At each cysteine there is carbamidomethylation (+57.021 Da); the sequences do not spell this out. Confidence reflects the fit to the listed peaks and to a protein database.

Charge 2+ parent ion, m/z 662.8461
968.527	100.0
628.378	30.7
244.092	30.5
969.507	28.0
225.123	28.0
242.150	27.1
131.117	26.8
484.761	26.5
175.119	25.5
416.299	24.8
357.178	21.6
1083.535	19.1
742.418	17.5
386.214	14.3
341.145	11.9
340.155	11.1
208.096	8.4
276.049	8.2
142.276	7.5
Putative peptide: IQDPENPDLKR (99%)
Modified residues: none
Elemental formula: C56H93N17O20
Precursor mass error: -0.5 ppm
Cleavages seen: 6 of 10
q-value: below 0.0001
Protein: Oligopeptide transport system permease protein AmiC (amiC, P0A4M7)
Protein positions: 148-158
Protein's organism: Streptococcus pneumoniae
Observed mass: 1323.678 Da
Interpreted peaks:
968.527	100.0 "y8"
628.378	30.7 "y5"
244.092	30.5 "int(QD)"
969.507	28.0 "unassigned"
225.123	28.0 "b2-NH3"
242.150	27.1 "b2"
131.117	26.8 "unassigned"
484.761	26.5 "y8^2"
175.119	25.5 "y1"
416.299	24.8 "y3"
357.178	21.6 "b3"
1083.535	19.1 "y9"
742.418	17.5 "y6"
386.214	14.3 "unassigned"
341.145	11.9 "int(QDP)"
340.155	11.1 "b3-NH3"
208.096	8.4 "unassigned"
276.049	8.2 "unassigned"
142.276	7.5 "unassigned"

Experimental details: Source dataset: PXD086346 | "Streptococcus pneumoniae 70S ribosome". The sample originates from Streptococcus pneumoniae TIGR4. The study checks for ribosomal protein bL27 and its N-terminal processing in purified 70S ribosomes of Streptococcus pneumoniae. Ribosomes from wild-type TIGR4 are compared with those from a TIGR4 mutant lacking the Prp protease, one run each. Sample conditions: strain: TIGR4; material: purified 70S ribosome; genotype: wild type; extract: in-gel trypsin digest, three gel slices. Peptides were produced with trypsin as the protease. Acquisition instrument: Q Exactive HF.